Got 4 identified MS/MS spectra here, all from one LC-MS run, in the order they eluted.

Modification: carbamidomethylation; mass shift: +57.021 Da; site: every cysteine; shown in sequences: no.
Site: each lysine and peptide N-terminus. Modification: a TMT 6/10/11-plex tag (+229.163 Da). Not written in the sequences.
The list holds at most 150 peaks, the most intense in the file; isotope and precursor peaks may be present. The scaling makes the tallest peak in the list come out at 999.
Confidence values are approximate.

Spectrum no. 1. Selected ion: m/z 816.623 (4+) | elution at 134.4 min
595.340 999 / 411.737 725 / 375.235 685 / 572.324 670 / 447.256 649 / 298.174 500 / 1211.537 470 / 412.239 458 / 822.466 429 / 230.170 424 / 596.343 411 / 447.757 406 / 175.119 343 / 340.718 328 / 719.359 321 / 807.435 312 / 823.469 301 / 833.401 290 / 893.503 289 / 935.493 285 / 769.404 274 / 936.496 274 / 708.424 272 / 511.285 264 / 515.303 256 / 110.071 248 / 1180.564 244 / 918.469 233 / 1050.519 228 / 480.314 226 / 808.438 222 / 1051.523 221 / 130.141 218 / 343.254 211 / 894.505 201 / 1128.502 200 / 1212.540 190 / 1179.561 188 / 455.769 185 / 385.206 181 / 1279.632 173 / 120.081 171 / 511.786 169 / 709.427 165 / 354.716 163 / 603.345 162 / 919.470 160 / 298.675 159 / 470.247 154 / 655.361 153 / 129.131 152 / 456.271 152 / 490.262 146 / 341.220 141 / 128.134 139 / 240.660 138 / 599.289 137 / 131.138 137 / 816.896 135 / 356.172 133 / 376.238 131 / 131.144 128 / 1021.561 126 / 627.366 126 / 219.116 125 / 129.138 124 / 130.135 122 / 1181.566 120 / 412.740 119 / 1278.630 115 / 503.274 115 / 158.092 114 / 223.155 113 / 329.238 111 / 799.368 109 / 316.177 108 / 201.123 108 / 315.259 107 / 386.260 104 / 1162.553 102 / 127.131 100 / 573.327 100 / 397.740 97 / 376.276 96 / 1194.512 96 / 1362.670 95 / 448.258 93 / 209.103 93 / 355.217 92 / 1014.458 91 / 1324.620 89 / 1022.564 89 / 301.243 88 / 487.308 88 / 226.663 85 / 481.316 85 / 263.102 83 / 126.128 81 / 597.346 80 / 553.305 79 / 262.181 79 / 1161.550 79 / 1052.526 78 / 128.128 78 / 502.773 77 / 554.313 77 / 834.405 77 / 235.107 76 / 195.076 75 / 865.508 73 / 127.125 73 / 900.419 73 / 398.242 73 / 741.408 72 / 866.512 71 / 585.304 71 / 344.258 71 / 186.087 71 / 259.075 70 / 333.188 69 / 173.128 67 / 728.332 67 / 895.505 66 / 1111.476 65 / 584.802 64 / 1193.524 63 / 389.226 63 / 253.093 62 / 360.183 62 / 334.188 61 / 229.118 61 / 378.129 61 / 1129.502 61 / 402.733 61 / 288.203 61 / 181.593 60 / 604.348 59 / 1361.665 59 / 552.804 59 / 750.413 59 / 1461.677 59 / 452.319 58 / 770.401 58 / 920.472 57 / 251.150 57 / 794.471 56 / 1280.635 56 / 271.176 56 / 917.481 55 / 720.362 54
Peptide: VGEGM[Oxidation]NMGSDFDVFAHIT[Dehydrated]NNTAEEHTGR (90%)
Fragment ions: 110.071: imm H; 120.081: imm F; 126.128: tag reporter; 127.125: tag reporter; 127.131: tag reporter; 128.128: tag reporter; 128.134: tag reporter; 129.131: tag reporter; 129.138: tag reporter; 130.135: tag reporter; 130.141: tag reporter; 131.138: tag reporter; 131.144: tag reporter; 158.092: y1-NH3; 175.119: y1; 230.170: cleaved tag; 301.243: a1; 316.177: int(HIT[Dehydrated]-H2O); 329.238: b1; 333.188: y3; 334.188: int(HIT[Dehydrated]); 356.172: int(FAH); 378.129: int(DFD); 386.260: b2; 470.247: y4; 487.308: a3; 515.303: b3; 572.324: b4; 573.327: b4 isotope; 599.289: y5; 655.361: b5-CH4SO; 719.359: b5; 720.362: b5 isotope; 728.332: y6; 769.404: b6-CH4SO; 770.401: b6-CH4SO isotope; 799.368: y7; 833.401: b6; 834.405: b6 isotope; 900.419: y8; 1014.458: y9; 1111.476: y10-NH3; 1128.502: y10; 1129.502: y10 isotope; 1193.524: y11-H2O; 1194.512: y11-NH3; 1211.537: y11; 1212.540: y11 isotope; 1324.620: y12; 1461.677: y13

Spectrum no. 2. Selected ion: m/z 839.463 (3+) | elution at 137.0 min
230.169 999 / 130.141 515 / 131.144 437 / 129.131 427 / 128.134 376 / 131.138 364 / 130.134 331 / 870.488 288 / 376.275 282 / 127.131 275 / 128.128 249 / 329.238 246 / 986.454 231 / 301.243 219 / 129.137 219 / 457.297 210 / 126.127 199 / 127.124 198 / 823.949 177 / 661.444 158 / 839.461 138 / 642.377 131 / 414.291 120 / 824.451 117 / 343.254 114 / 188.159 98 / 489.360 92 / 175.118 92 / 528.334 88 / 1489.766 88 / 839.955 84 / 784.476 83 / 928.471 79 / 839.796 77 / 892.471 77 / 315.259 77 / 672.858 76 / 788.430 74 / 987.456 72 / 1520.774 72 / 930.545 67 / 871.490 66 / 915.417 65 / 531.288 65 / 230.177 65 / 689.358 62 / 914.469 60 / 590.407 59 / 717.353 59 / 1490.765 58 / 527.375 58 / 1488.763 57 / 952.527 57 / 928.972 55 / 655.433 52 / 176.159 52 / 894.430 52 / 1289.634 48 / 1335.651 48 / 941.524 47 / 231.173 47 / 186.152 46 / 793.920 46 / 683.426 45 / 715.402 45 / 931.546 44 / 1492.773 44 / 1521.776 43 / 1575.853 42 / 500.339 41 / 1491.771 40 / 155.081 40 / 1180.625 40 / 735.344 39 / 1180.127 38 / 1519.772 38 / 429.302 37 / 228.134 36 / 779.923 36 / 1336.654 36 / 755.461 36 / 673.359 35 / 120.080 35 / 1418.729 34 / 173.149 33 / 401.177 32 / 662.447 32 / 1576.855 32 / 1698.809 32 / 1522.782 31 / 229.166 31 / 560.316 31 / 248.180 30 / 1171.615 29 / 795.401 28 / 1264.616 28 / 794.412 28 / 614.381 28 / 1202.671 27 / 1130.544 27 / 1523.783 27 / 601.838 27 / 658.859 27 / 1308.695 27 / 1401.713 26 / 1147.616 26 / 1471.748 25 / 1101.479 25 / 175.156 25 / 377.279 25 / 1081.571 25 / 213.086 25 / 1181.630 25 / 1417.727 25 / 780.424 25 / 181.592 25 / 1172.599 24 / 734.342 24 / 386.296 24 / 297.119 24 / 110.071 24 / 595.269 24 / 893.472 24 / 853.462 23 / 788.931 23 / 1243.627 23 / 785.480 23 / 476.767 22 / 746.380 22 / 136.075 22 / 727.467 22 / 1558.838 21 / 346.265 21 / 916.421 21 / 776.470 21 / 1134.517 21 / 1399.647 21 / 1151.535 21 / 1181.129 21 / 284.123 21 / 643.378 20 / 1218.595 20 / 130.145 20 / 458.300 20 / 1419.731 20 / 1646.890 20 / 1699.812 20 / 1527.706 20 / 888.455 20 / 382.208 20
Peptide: VQANLDAPGINLEGPDATIK, carrying a sodium ion in place of a proton (+21.982 Da) at an undetermined site (90%)
Fragment ions: 126.127: tag reporter; 127.124: tag reporter; 127.131: tag reporter; 128.128: tag reporter; 128.134: tag reporter; 129.131: tag reporter; 129.137: tag reporter; 130.134: tag reporter; 130.141: tag reporter; 130.145: tag reporter; 131.138: tag reporter; 131.144: tag reporter; 230.169: cleaved tag; 231.173: cleaved tag isotope; 284.123: int(DAP); 301.243: a1; 329.238: b1; 376.275: y1; 377.279: y1 isotope; 382.208: int(PGIN); 429.302: a2; 457.297: b2; 458.300: b2 isotope; 489.360: y2; 500.339: a3; 528.334: b3; 590.407: y3; 614.381: a4; 642.377: b4; 643.378: b4 isotope; 661.444: y4; 662.447: y4 isotope; 727.467: a5; 755.461: b5; 776.470: y5; 779.923: y13-NH3^2+; 780.424: y13-NH3^2+ isotope; 788.430: y13^2+; 788.931: y13^2+ isotope; 823.949: y14^2+; 824.451: y14^2+ isotope; 839.461: precursor^3+; 839.796: precursor^3+ isotope; 853.462: b6-NH3; 870.488: b6; 871.490: b6 isotope; 930.545: y7; 931.546: y7 isotope; 941.524: b7; 1081.571: y8; 1308.695: y10; 1558.838: y13-NH3; 1575.853: y13; 1576.855: y13 isotope; 1646.890: y14

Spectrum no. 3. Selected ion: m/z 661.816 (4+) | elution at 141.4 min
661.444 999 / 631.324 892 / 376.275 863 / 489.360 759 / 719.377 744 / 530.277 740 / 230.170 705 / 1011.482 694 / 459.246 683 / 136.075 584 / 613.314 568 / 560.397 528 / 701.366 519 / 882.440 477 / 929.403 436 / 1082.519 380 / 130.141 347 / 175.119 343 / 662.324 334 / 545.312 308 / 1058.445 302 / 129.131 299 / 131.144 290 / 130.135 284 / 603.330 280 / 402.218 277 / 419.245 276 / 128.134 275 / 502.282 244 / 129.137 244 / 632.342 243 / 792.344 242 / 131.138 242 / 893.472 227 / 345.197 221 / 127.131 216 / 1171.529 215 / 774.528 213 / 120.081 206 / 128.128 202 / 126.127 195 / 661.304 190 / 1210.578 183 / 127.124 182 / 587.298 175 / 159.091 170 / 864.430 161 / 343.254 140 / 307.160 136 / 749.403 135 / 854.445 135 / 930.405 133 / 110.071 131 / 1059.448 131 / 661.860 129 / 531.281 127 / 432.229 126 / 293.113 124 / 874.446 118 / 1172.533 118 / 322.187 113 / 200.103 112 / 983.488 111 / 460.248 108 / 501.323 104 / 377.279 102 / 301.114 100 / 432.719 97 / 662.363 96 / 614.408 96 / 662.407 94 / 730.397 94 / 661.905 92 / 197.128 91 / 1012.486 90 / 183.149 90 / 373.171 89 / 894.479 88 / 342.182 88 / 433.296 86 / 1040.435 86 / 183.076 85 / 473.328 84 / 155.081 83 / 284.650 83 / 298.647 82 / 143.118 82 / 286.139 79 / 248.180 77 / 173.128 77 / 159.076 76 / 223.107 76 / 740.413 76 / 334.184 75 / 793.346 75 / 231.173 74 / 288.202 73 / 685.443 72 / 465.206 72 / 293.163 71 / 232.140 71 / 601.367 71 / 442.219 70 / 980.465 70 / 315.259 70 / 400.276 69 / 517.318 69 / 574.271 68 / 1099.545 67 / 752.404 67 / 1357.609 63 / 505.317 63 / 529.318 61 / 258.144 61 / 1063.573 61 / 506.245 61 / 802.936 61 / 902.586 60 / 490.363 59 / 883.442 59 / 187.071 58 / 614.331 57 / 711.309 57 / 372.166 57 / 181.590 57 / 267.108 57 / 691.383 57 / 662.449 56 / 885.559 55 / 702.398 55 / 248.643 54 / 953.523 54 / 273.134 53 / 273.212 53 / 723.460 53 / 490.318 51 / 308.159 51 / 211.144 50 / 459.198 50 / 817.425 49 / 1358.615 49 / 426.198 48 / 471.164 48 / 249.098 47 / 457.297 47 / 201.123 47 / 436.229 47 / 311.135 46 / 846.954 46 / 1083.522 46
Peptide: N[Deamidated]GQTVSGLDANWLEHMSDHFR (99%)
Fragment ions: 110.071: imm H; 120.081: imm F; 126.127: tag reporter; 127.124: tag reporter; 127.131: tag reporter; 128.128: tag reporter; 128.134: tag reporter; 129.131: tag reporter; 129.137: tag reporter; 130.135: tag reporter; 130.141: tag reporter; 131.138: tag reporter; 131.144: tag reporter; 159.091: imm W; 175.119: y1; 230.170: cleaved tag; 231.173: cleaved tag isotope; 258.144: int(SGL); 286.139: int(GLD); 301.114: int(DAN); 322.187: y2; 345.197: b1; 372.166: int(ANW); 373.171: int(SGLD); 402.218: b2; 442.219: y3-NH3; 459.246: y3; 460.248: y3 isotope; 465.206: y7^2+; 471.164: int(HMSD); 502.282: a3; 530.277: b3; 531.281: b3 isotope; 574.271: y4; 603.330: a4; 613.314: b4-H2O; 631.324: b4; 702.398: a5; 730.397: b5; 792.344: y6; 793.346: y6 isotope; 817.425: b6; 874.446: b7; 929.403: y7; 930.405: y7 isotope; 1040.435: y8-H2O; 1058.445: y8; 1059.448: y8 isotope; 1171.529: y9; 1172.533: y9 isotope; 1357.609: y10; 1358.615: y10 isotope

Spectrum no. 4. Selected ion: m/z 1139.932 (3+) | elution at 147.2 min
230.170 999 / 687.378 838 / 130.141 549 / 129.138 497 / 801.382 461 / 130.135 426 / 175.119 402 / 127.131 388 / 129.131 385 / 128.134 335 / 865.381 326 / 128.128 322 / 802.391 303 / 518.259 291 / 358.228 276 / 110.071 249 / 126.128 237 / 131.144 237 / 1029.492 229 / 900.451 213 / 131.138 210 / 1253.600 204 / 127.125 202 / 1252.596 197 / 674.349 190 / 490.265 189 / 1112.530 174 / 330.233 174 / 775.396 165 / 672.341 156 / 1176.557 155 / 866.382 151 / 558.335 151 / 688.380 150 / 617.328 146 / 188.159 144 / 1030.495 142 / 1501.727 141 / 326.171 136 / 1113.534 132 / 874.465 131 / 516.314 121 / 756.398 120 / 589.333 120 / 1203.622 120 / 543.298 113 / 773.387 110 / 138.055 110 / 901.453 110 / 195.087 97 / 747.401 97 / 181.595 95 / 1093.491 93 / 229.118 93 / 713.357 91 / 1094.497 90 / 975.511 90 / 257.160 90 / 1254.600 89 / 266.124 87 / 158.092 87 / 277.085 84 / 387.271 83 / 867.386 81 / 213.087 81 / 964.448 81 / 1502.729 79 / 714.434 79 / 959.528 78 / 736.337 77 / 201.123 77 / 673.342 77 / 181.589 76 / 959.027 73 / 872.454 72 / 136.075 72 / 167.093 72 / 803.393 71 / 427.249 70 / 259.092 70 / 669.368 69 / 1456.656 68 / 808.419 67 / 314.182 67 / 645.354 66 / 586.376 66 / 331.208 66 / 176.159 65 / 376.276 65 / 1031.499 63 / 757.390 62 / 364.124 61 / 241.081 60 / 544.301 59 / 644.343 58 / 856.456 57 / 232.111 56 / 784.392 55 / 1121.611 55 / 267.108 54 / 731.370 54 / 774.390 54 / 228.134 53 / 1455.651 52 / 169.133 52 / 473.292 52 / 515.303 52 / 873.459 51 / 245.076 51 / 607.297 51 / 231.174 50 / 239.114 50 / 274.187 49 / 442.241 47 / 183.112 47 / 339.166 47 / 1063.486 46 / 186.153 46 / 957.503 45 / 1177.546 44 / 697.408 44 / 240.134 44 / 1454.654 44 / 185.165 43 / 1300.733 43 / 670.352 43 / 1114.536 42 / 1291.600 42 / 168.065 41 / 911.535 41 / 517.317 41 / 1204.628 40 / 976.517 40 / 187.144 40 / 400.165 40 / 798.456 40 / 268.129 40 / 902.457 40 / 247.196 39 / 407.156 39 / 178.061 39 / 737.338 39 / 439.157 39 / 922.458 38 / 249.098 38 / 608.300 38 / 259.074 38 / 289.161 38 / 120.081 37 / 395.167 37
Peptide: QCVGTVTLDQIKDPLDITCN[Deamidated]EVQGVR (99%)
Fragment ions: 126.128: tag reporter; 127.125: tag reporter; 127.131: tag reporter; 128.128: tag reporter; 128.134: tag reporter; 129.131: tag reporter; 129.138: tag reporter; 130.135: tag reporter; 130.141: tag reporter; 131.138: tag reporter; 131.144: tag reporter; 158.092: y1-NH3; 175.119: y1; 230.170: cleaved tag; 231.174: cleaved tag isotope; 257.160: y2-NH3; 274.187: y2; 314.182: y3-NH3; 326.171: int(DPL); 330.233: a1; 331.208: y3; 358.228: b1; 442.241: y4-NH3; 490.265: a2; 518.259: b2; 558.335: y5; 586.376: int(IKD); 589.333: a3; 617.328: b3; 669.368: y6-H2O; 670.352: y6-NH3; 674.349: b4; 687.378: y6; 688.380: y6 isotope; 714.434: int(DQIK); 747.401: a5; 757.390: b5-H2O; 775.396: b5; 784.392: y7-H2O; 856.456: b6-H2O; 874.465: b6; 957.503: b7-H2O; 959.027: b13^2+; 959.528: b13^2+ isotope; 975.511: b7; 976.517: b7 isotope; 1063.486: y9; 1121.611: b16^2+; 1176.557: y10; 1203.622: b9; 1204.628: b9 isotope; 1291.600: y11; 1501.727: y13; 1502.729: y13 isotope

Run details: Sample organism: Sus scrofa domesticus. The study compares lung proteomes of control pigs and pigs that breathed hydrogen sulfide, using this as a test case for MS2, SPS-MS3 and real-time-search MS3 acquisition of TMT-labelled peptides. All conditions are pooled in one TMT 11-plex, so each run holds a mix of control and H2S samples and differs only in acquisition method. The sample: material: lung tissue; tmt mix: control and hydrogen sulfide inhalation lung samples; fraction: fraction 4. Peptides were produced with trypsin as the protease. Acquisition details: instrument Orbitrap Fusion Lumos, fragmentation HCD.